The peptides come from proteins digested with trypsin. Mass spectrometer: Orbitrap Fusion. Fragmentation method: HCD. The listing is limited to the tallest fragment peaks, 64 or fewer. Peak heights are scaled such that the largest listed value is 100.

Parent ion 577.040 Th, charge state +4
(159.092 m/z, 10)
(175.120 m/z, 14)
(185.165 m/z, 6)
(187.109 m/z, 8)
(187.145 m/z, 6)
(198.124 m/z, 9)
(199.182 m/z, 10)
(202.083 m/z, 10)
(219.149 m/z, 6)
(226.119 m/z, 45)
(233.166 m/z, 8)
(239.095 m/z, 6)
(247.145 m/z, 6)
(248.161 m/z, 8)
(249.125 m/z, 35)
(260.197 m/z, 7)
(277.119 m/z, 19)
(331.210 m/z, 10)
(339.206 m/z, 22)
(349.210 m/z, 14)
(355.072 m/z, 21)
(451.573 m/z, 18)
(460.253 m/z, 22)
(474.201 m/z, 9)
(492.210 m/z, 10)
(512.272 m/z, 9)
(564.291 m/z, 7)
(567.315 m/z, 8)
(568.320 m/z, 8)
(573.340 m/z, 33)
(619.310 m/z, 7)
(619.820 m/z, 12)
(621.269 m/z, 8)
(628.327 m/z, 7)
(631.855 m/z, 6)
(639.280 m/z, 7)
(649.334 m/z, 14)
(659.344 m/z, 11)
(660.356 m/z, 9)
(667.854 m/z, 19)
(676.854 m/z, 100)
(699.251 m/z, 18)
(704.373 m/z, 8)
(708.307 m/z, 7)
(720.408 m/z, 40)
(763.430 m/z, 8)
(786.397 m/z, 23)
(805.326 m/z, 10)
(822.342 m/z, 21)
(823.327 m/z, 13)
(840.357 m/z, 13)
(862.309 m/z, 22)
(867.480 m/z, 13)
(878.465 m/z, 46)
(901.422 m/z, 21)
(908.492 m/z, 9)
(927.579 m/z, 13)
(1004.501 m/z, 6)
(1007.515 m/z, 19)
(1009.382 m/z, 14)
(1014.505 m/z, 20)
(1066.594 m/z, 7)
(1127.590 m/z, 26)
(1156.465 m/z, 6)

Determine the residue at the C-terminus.
Lysine [K].

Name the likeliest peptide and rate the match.
FEGTGFSNIPQLIDHHYTTK
Confidence in the match: high, 99%

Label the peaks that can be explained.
{"y11++": 676.854, "PQ internal": 226.119, "a2": 249.125, "y9": 1127.590, "y6": 786.397, "IPQ internal": 339.206, "y7": 901.422, "b8-H2O": 822.342, "y8": 1014.505, "b2": 277.119, "y11-H2O++": 667.854, "y11+++": 451.573, "y3": 349.210, "y5": 649.334, "b8-NH3": 823.327, "b8": 840.357, "y10-NH3++": 619.820, "b5": 492.210, "SN internal": 202.083, "PQ-CO internal": 198.124, "y4": 512.272, "b5-H2O": 474.201, "y2": 248.161, "b6-H2O": 621.269, "PQLID internal": 567.315, "PQLIDH internal": 704.373, "b6": 639.280, "y10++": 628.327, "b7-H2O": 708.307}

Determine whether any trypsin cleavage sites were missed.
Missed cleavages: none.

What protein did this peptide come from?
Tyrosine-protein kinase Fer (FER, P16591), residues 516 to 535.